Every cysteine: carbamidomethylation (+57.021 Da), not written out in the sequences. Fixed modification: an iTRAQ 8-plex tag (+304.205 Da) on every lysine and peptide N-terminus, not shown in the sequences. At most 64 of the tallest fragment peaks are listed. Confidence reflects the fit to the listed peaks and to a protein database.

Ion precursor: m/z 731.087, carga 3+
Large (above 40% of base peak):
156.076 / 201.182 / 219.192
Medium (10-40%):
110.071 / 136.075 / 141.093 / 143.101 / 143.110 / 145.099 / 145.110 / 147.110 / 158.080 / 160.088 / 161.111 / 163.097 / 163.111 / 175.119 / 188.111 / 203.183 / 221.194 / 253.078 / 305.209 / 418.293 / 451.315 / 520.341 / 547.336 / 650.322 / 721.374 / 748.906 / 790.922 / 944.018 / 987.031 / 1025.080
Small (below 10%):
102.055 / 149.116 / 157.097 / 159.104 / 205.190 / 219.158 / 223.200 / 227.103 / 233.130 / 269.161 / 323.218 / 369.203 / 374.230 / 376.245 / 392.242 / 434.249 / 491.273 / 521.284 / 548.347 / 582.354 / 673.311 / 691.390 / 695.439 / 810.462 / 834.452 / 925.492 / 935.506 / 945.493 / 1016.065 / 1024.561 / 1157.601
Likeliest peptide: SEEALKDDIMK
Confidence: 0.90
PTMs: only the fixed ones | Share of listed intensity explained: 16% | Bond coverage: 10 of 10 | Neutral mass: 2190.239 Da | Termini: one end was not made by the enzyme | Stretches of unproven order: none
Peak assignments:
102.055	imm E
305.209	intact tag
392.242	b1+
451.315	y1+
521.284	b2+
582.354	y2+
650.322	b3+
691.390	b7++
695.439	y3+
721.374	b4+
748.906	b8++
810.462	y4+
834.452	b5+
925.492	y5+

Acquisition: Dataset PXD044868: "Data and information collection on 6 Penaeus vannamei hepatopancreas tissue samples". The sample derives from Penaeus vannamei. Recorded for this sample: material: hepatopancreas; treatment: white spot syndrome virus infection; time: 12 h post infection. The digesting enzyme was trypsin. Which instrument? Q Exactive HF.